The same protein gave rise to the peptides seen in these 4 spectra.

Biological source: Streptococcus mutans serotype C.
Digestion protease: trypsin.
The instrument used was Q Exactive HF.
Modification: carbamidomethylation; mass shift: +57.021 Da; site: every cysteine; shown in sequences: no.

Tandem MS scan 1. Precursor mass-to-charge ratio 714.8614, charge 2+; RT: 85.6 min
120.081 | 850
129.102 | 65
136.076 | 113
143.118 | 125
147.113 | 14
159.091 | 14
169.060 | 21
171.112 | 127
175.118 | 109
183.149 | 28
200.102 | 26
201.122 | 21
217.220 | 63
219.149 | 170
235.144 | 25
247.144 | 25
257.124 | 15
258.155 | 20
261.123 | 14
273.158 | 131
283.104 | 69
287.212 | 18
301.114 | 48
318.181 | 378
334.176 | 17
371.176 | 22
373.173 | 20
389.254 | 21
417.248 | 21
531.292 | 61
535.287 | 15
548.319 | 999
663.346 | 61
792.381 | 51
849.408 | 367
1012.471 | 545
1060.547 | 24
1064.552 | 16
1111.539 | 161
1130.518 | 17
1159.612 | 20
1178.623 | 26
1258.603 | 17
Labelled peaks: y1 175.118, y4 548.319, y5 663.346, y6 792.381, y7 849.408, y8 1012.471, y9 1111.539, y10 1258.603, b2 171.112, b3 318.181, b4 417.248, y4-NH3 531.292, a2 143.118, a4 389.254, internal-FV-CO 219.149, internal-FV 247.144, internal-PY 261.123, imm(F) 120.081, imm(Y) 136.076
Candidates:
* GLFVYGEDPYLR (99%)

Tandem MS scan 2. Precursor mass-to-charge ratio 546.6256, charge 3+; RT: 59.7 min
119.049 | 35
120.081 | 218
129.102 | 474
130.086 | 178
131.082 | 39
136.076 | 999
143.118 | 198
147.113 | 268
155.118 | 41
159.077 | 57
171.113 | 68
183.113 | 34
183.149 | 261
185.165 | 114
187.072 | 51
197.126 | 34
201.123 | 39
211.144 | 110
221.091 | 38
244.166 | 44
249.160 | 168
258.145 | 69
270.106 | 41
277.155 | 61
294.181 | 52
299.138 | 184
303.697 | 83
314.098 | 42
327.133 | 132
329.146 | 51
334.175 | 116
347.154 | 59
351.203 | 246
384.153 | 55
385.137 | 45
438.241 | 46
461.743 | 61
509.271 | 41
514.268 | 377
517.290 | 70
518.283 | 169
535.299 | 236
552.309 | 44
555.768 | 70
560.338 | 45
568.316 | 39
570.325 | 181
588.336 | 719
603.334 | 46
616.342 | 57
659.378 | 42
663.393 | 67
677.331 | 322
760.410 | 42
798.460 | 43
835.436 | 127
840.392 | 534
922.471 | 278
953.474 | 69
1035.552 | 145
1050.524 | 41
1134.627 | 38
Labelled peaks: y1 147.113, y2 294.181, y3 351.203, y4 514.268, y5 677.331, y6 840.392, y7 953.474, y8 1050.524, b5 517.290, b6 588.336, b8 798.460, y1-H2O 129.102, y1-NH3 130.086, y2-NH3 277.155, y3-NH3 334.175, b6-H2O 570.325, a6 560.338, internal-SA-CO 131.082, internal-SA 159.077, internal-PI-CO 183.149, internal-PI 211.144, internal-YG 221.091, internal-YY-CO 299.138, internal-YY 327.133, internal-TSSA 347.154, internal-YYG 384.153, imm(F) 120.081, imm(Y) 136.076
Candidates:
* KLTSSAPIYYYGFK (99%)
Looks chimeric with: IYGLEADESAVLSGDKPGPHK/4 at m/z 546.53, with y5 535.299, y6 663.393, y8 835.436, y9 922.471, y10 1035.552, y11 1134.627

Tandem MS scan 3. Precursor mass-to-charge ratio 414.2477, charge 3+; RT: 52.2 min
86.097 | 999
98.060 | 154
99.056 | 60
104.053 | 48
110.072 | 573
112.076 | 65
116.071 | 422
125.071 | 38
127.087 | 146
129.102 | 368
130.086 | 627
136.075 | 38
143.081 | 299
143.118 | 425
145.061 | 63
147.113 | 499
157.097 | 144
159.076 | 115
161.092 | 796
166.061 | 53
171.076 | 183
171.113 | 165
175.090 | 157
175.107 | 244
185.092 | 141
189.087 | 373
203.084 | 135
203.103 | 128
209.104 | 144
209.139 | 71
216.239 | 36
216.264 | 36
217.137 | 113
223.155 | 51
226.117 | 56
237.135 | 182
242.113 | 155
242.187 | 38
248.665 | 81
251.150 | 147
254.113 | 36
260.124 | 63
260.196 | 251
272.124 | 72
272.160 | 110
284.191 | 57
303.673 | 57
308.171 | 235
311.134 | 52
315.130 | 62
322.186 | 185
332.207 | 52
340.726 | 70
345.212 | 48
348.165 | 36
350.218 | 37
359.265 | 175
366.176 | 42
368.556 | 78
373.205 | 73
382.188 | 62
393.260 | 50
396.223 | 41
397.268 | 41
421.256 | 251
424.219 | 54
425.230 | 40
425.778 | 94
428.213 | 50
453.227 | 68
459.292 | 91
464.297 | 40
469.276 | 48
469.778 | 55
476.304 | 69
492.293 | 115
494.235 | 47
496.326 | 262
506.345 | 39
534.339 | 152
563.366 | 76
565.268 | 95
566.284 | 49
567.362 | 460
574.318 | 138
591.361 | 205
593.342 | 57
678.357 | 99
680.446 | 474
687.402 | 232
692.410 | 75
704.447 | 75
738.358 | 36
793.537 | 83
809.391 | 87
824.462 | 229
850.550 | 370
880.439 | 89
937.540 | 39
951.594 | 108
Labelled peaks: y1 147.113, y2 260.196, y3 359.265, y4 496.326, y4(2+) 248.665, y5 567.362, y6 680.446, y6(2+) 340.726, y7(2+) 397.268, y8 850.550, y8(2+) 425.778, y9 951.594, y9(2+) 476.304, b2 189.087, y1-H2O 129.102, y1-NH3 130.086, y2-H2O 242.187, b2-H2O 171.076, b3-H2O 272.124, a2 161.092, internal-TG 159.076, internal-TT-CO 175.107, internal-TT-H2O 185.092, internal-TT 203.103, internal-AH 209.104, internal-HV-CO 209.139, internal-HV 237.135, internal-TTG-H2O 242.113, internal-TTG 260.124, internal-TGL 272.160, internal-AHV 308.171, internal-LAH 322.186, internal-HVL 350.218, internal-TTGL 373.205, internal-LAHV 421.256, imm(L/I) 86.097, imm(H) 110.072
Candidates:
* TSTTGLLAHVLK (99%)
Looks chimeric with: VAMIHLDQALK/3 at m/z 413.57, with b2 171.113, y4 459.292, y5 574.318, y6 687.402, y7 824.462, y8 937.540

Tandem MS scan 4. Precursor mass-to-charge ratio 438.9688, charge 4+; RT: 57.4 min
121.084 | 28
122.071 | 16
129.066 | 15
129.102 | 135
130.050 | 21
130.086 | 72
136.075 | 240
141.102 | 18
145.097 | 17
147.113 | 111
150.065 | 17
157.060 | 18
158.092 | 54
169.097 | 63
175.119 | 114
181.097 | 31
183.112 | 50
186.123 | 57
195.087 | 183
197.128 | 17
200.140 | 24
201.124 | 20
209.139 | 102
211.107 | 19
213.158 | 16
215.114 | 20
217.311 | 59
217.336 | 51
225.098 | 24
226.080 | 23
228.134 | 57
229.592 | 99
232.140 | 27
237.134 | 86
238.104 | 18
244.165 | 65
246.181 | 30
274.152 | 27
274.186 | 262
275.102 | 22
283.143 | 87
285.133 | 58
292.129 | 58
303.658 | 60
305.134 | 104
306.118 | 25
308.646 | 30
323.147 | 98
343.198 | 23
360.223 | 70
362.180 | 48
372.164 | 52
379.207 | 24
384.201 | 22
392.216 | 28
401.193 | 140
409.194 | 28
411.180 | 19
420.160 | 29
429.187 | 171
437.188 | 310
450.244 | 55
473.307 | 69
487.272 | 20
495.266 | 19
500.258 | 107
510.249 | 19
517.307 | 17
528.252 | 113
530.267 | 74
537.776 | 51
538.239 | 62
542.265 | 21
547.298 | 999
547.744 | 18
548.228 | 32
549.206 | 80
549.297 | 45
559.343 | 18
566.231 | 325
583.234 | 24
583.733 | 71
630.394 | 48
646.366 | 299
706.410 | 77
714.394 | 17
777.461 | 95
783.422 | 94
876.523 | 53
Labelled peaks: y1 175.119, y2 232.140, y3 379.207, y4 450.244, y5 547.298, y5(2+) 274.152, y6 646.366, y7 783.422, y7(2+) 392.216, y10(2+) 537.776, b2 195.087, b3 323.147, b4 437.188, b5 566.231, y1-NH3 158.092, y2-NH3 215.114, y3-NH3 362.180, y5-NH3 530.267, y9-H2O(2+) 500.258, b3-H2O 305.134, b3-NH3 306.118, b4-NH3 420.160, b5-NH3 549.206, b5-NH3(2+) 275.102, a4 409.194, a5 538.239, internal-PA-CO 141.102, internal-PA 169.097, internal-VP 197.128, internal-HV-CO 209.139, internal-HV 237.134, internal-FH 285.133, internal-GSF 292.129, internal-SFH 372.164, internal-FHV 384.201, internal-GSFH 429.187
Candidates:
* HGQNELGSFHVPAFGR (99%)

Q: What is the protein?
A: UDP-N-acetylmuramate--L-alanine ligase (murC, Q8DSP4).

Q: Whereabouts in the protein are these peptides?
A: TSTTGLLAHVLK (124-135), GLFVYGEDPYLR (210-221), KLTSSAPIYYYGFK (222-235), HGQNELGSFHVPAFGR (258-273).

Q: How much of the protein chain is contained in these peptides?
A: 54 out of 452 residues (12%).